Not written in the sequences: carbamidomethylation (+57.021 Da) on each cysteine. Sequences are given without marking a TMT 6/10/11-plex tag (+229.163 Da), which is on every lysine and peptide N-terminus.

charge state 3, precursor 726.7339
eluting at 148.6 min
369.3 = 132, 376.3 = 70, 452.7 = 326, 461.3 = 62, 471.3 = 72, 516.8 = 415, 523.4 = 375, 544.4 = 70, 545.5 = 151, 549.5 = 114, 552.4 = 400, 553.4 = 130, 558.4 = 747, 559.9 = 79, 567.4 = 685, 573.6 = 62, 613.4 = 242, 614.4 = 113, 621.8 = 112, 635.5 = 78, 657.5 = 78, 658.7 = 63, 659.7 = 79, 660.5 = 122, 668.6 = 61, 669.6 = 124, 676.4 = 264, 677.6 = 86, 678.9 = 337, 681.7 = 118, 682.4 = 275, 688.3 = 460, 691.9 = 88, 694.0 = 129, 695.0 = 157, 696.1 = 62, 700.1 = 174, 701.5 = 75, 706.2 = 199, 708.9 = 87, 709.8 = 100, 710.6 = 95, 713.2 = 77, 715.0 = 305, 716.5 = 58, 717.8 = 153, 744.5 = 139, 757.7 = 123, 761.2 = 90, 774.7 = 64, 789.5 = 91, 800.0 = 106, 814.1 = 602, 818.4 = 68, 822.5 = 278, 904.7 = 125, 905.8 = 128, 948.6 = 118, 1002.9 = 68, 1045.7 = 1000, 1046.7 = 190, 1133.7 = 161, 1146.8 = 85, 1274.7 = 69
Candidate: LVD[Dehydrated]HIDQTPGFSLQQLR
Match probability: 75%
Next best: LVDHID[Dehydrated]QTPGFSLQQLR [5%]; none of these [20%]
Source protein: ATP-dependent RNA helicase DDX51 (DDX51, Q8N8A6) | Residues: 350-366 | Taxon: Homo sapiens | Observed mass: 2177.180 Da
What each peak is, assuming the first: y9 = 1045.7, b8-18^2+ = 558.4, b8^2+ = 567.4, b7^2+ = 516.8, y9^2+ = 523.4, b6^2+ = 452.7, b4 = 676.4, y9 isotope = 1046.7, b8 = 1133.7, b11^2+ = 717.8, y6 = 744.5, b6 = 904.7, y8 = 948.6, b5 = 789.5, b11-18^2+ = 708.9, b4 isotope = 677.6, y10 = 1146.8, y5 = 657.5, b10-18^2+ = 635.5, y4 = 544.4, y11 = 1274.7, b13^2+ = 818.4, b16^2+ = 1002.9

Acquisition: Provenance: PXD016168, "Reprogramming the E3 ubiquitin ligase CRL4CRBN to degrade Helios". Organism of origin: Homo sapiens. Conditions of this sample: run type: fraction series; strain: Jurkat; material: cells; health: T-cell acute lymphoblastic leukemia cell line; time: 4 hours; tmt channels: vehicle (DMSO) x3, ALV1 1 µM, ALV2 1 µM; fraction: 17. Cleavage enzyme: trypsin. Fragmentation: CID; instrument: Orbitrap Fusion Lumos. Fragment m/z values are accurate only to about 0.5.